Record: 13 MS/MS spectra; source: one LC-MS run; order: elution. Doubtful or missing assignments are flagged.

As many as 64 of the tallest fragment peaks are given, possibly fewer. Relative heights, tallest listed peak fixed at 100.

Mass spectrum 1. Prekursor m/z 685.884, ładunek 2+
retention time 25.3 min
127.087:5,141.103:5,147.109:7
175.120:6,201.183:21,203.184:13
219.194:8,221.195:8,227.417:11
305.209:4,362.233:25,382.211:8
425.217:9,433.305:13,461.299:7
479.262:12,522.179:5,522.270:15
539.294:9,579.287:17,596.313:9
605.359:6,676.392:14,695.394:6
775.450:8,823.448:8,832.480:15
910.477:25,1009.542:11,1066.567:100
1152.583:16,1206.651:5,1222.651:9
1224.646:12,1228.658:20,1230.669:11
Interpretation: (itraq8)-GVSGAVGPP(ox)GPR [70%]
Peak annotations:
175.12 y1
539.29 y5
596.31 y6
695.39 y7
823.45 y9
910.48 y10
1009.54 y11
362.23 b1
461.30 b2
605.36 b4
676.39 b5
775.45 b6
832.48 b7
425.22 y4-NH3
522.27 y5-NH3
579.29 y6-NH3
433.31 a2

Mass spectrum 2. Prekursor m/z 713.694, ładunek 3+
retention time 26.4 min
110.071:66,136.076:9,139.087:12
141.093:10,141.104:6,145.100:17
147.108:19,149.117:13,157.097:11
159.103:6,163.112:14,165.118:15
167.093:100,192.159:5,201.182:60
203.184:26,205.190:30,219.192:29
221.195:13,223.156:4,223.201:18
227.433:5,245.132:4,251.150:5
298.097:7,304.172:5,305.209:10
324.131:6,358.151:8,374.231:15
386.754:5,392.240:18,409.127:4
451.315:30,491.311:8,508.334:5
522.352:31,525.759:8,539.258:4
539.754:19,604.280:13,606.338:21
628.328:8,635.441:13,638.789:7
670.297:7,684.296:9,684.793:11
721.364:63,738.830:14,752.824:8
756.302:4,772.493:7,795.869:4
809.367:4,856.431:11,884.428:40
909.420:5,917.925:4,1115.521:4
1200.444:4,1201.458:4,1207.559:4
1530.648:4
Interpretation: (itraq8)-SVDDYH(cam)EC(cam)HLAK(itraq8) [65%]; alternatively (itraq8)-SVDDYHE(cam)C(cam)HLAK(itraq8) [10%]
Peak annotations (first sequence):
451.32 y1
522.35 y2
635.44 y3
772.49 y4
386.75 y4(2+)
628.33 y7(2+)
392.24 b1
491.31 b2
606.34 b3
721.36 b4
884.43 b5
539.75 b6(2+)
1207.56 b7
604.28 b7(2+)
684.30 b8(2+)
752.82 b9(2+)
809.37 b10(2+)
856.43 a5
110.07 immonium H
136.08 immonium Y
305.21 cleaved tag
684.79 b8(2+) 13C

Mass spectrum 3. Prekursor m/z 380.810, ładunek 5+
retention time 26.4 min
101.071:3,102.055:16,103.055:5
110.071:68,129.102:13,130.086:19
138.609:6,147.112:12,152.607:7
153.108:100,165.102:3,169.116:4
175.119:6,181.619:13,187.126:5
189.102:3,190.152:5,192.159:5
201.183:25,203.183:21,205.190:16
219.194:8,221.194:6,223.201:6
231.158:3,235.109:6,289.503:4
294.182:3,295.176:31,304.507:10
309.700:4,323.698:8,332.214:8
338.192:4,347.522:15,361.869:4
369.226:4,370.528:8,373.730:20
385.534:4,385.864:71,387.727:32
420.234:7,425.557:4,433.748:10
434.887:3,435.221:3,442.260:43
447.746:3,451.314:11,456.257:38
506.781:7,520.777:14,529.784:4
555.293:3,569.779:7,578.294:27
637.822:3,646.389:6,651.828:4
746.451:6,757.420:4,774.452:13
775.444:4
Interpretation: (itraq8)-RGQQHEN(deam)FFK(itraq8) [90%]
Formula: C71[13C]14H130N24[15N]2O23
Peak annotations:
451.31 y1
231.16 b1(2+)
646.39 b3
323.70 b3(2+)
774.45 b4
387.73 b4(2+)
456.26 b5(2+)
304.51 b5(3+)
520.78 b6(2+)
347.52 b6(3+)
578.29 b7(2+)
385.86 b7(3+)
651.83 b8(2+)
434.89 b8(3+)
757.42 b4-NH3
447.75 b5-NH3(2+)
569.78 b7-NH3(2+)
746.45 a4
101.07 immonium Q
102.06 immonium E
110.07 immonium H
435.22 b8(3+) 13C

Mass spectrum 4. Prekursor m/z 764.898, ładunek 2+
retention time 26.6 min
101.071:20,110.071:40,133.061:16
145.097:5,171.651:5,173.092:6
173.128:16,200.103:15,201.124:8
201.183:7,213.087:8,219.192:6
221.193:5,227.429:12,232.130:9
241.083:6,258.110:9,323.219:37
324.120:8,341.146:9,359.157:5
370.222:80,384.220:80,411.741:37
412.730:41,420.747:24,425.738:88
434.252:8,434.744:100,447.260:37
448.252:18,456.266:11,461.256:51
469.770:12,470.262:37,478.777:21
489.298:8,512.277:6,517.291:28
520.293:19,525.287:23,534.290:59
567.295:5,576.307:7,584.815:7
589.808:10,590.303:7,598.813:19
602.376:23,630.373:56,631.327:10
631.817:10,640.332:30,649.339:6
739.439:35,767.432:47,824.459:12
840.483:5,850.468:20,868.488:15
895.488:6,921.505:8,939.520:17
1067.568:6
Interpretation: (itraq8)-ET(-h2o)LHTAQETVN [85%]
Formula: C58[13C]7H105N18[15N]O23
Peak annotations:
133.06 y1
232.13 y2
434.25 b1
517.29 b2
630.37 b3
767.43 b4
868.49 b5
434.74 b5(2+)
939.52 b6
470.26 b6(2+)
1067.57 b7
534.29 b7(2+)
598.81 b8(2+)
649.34 b9(2+)
850.47 b5-H2O
425.74 b5-H2O(2+)
921.51 b6-H2O
461.26 b6-H2O(2+)
525.29 b7-H2O(2+)
589.81 b8-H2O(2+)
590.30 b8-NH3(2+)
640.33 b9-H2O(2+)
489.30 a2
602.38 a3
739.44 a4
840.48 a5
145.10 int TA-CO
173.09 int TA
173.13 int TV-CO
200.10 int AQ
201.12 int TV
258.11 int QE
341.15 int QET-H2O
359.16 int QET
101.07 immonium Q
110.07 immonium H

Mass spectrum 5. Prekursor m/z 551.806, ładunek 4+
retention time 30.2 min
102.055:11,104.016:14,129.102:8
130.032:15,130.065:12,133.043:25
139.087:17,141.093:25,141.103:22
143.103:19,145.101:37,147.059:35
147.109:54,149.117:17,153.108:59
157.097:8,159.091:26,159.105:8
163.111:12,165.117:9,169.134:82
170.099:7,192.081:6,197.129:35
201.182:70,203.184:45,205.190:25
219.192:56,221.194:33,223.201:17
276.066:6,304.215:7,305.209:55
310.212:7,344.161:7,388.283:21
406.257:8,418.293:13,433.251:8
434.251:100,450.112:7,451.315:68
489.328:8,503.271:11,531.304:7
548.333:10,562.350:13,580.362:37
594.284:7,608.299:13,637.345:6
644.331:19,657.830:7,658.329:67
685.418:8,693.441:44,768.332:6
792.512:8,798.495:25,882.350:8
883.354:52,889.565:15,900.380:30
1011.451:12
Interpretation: (itraq8)-EC(pam)C(cam)DK(itraq8)PVLEK(itraq8) [90%]
Formula: C74[13C]21H162N23[15N]3O28S2
Peak annotations:
451.32 y1
580.36 y2
693.44 y3
792.51 y4
889.57 y5
434.25 b1
608.30 b2
768.33 b3
883.35 b4
658.33 b5(2+)
562.35 y2-H2O
406.26 a1
310.21 int PVL
450.11 int C(pam)C(cam)D
102.06 immonium E
133.04 immonium C(cam)
305.21 cleaved tag

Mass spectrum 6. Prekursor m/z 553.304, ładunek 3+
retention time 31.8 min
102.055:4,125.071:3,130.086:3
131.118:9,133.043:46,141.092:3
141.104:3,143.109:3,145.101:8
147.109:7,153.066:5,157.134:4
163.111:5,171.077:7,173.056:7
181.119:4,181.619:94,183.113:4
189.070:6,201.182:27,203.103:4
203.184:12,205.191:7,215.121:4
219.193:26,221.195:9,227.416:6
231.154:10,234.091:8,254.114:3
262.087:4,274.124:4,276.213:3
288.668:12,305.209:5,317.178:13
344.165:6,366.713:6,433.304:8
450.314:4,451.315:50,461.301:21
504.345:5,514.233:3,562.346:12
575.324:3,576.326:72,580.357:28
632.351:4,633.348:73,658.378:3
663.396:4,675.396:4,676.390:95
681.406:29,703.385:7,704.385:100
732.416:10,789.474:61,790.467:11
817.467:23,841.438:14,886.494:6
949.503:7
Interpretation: no confident match

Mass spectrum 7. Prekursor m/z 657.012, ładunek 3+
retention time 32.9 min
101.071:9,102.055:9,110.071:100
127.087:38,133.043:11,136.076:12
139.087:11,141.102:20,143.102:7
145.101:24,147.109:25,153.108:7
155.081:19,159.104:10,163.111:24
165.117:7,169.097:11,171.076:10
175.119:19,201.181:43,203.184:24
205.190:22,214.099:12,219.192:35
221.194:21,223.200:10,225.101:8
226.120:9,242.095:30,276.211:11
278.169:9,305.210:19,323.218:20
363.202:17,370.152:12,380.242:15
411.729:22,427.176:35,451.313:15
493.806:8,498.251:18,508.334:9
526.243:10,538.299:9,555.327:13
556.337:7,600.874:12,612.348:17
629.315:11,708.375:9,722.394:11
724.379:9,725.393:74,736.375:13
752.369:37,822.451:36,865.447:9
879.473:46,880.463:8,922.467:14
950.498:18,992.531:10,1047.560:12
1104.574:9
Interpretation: no confident match

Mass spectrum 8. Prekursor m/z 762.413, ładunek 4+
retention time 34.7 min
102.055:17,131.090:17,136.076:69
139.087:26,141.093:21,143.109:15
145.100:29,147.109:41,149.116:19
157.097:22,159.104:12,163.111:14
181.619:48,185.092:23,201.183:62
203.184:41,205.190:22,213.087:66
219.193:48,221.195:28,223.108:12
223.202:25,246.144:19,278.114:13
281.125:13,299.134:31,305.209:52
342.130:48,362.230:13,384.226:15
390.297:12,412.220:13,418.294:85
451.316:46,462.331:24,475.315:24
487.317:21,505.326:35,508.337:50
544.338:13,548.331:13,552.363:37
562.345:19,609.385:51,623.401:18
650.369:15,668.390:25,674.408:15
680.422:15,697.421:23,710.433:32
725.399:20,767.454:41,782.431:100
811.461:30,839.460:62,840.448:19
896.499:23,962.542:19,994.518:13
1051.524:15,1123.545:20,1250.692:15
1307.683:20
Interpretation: (itraq8)-ISYNPDEPSK(itraq8)PSNIE(cam)SATK(itraq8) [45%]
Peak annotations:
451.32 y1
552.36 y2
623.40 y3
710.43 y4
896.50 y5
962.54 y12(2+)
418.29 b1
505.33 b2
668.39 b3
782.43 b4
994.52 b6
1123.55 b7
487.32 b2-H2O
390.30 a1
281.13 int PSN-H2O
299.13 int PSN
342.13 int PDE
412.22 int PSNI
102.06 immonium E
136.08 immonium Y
305.21 cleaved tag

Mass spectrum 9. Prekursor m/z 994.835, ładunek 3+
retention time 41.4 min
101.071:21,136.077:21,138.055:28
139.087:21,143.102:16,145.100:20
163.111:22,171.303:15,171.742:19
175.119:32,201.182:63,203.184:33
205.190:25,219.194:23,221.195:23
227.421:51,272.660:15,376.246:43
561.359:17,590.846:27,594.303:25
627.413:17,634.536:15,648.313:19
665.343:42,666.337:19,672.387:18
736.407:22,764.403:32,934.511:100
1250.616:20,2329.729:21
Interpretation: (itraq8)-AGK(itraq8)EWYQTC(cam)SNN(deam)GLVAGFQSR [90%]
Formula: C116[13C]14H200N36[15N]2O40S
Peak annotations:
175.12 y1
594.30 y5
665.34 y6
764.40 y7
934.51 y9
1250.62 y12
376.25 b1
590.85 b5(2+)
672.39 b6(2+)
736.41 b7(2+)
648.31 y6-NH3
101.07 immonium Q
136.08 immonium Y

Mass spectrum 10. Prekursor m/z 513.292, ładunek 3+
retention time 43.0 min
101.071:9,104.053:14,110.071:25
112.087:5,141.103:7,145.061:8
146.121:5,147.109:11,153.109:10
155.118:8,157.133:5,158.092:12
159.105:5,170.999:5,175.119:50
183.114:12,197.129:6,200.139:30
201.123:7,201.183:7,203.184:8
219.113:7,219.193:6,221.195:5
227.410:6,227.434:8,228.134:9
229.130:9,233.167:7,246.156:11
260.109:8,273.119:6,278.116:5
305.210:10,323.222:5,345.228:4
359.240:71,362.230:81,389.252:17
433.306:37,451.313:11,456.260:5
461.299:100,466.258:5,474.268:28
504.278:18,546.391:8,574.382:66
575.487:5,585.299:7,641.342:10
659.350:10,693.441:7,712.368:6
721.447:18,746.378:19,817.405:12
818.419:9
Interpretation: (itraq8)-GVLFASGQN(deam)LAR [99%]
Formula: C61[13C]7H112N19[15N]O20
Peak annotations:
175.12 y1
246.16 y2
359.24 y3
474.27 y4
659.35 y6
746.38 y7
817.41 y8
362.23 b1
461.30 b2
574.38 b3
721.45 b4
158.09 y1-NH3
229.13 y2-NH3
585.30 y5-NH3
433.31 a2
546.39 a3
145.06 int SG
219.11 int FA
273.12 int SGQ
101.07 immonium Q
112.09 immonium R-NH3
305.21 cleaved tag

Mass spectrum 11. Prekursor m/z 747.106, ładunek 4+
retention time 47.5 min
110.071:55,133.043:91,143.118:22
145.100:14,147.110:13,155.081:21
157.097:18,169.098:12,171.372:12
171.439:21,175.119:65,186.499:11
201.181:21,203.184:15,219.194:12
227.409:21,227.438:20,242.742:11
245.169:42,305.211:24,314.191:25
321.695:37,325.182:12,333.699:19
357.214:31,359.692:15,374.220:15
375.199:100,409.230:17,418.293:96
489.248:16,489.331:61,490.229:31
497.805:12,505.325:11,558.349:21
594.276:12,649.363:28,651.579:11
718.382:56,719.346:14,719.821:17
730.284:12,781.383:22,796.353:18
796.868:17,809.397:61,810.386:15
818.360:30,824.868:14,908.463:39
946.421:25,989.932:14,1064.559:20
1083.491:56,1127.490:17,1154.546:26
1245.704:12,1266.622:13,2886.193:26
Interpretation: (itraq8)-LAC(cam)C(cam)VVGLC(cam)GPGPWAHQAQEN(deam)AER [98%]
Formula: C119[13C]7H197N38[15N]O39S3
Peak annotations:
175.12 y1
375.20 y3
490.23 y4
818.36 y7
946.42 y8
1083.49 y9
796.35 y14(2+)
824.87 y15(2+)
989.93 y18(2+)
418.29 b1
489.33 b2
649.36 b3
809.40 b4
908.46 b5
1064.56 b7
155.08 int GP
157.10 int VG
110.07 immonium H
133.04 immonium C(cam)
305.21 cleaved tag

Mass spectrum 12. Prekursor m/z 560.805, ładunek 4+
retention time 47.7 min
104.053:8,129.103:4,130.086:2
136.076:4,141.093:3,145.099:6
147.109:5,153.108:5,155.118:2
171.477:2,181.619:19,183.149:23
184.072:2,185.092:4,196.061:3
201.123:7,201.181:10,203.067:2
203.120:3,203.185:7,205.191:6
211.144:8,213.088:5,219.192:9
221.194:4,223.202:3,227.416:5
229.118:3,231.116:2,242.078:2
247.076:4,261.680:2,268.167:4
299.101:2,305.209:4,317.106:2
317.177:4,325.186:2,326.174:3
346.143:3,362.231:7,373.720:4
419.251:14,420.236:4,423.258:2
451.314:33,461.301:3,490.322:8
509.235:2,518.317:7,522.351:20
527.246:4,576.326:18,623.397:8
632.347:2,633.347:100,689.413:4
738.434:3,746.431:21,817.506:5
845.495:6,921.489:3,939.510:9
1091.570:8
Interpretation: (itraq8)-GVD(cam)IVMDPLGGSDTAK(itraq8) [70%]
Peak annotations:
451.31 y1
522.35 y2
261.68 y2(2+)
623.40 y3
738.43 y4
939.51 y7
362.23 b1
461.30 b2
633.35 b3
746.43 b4
845.50 b5
1091.57 b7
921.49 y7-H2O
817.51 a5
183.15 int PL-CO
185.09 int DP-CO
203.07 int SD
203.12 int VM-CO
211.14 int PL
213.09 int DP
231.12 int VM
268.17 int PLG
317.11 int GGSD
325.19 int PLGG
346.14 int VMD
527.25 int PLGGSD
104.05 immonium M
305.21 cleaved tag

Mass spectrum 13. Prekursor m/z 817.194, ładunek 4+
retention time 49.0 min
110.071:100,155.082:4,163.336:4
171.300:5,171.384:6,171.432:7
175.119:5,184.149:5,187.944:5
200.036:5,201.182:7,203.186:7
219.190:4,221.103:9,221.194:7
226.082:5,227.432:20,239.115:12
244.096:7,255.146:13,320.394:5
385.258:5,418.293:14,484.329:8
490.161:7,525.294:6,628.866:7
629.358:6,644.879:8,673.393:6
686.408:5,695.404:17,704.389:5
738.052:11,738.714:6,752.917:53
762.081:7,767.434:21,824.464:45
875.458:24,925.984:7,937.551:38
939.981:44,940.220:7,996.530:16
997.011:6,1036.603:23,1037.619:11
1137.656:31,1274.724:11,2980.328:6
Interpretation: (itraq8)-LGTVRPSSSVTN(deam)MNEIHTVLGPGEVLPR [95%]
Formula: C134[13C]7H237N40[15N]O45S
Peak annotations:
175.12 y1
385.26 y3
484.33 y4
767.43 y7
824.46 y8
937.55 y9
1036.60 y10
1137.66 y11
1274.72 y12
418.29 b1
644.88 b10(2+)
695.40 b11(2+)
752.92 b12(2+)
875.46 b14(2+)
939.98 b15(2+)
996.53 b16(2+)
255.15 y2-NH3
628.87 y12-H2O(2+)
629.36 y12-NH3(2+)
686.41 b11-H2O(2+)
155.08 int GP
221.10 int HT-H2O
239.12 int HT
490.16 int N(deam)MNE
110.07 immonium H

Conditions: The sample was obtained from Capra hircus. Recorded for this sample: strain: Anhui white goat; material: ovary; itraq mix: prepubertal and pubertal ovaries. The protease used was trypsin. Acquired on Q Exactive HF.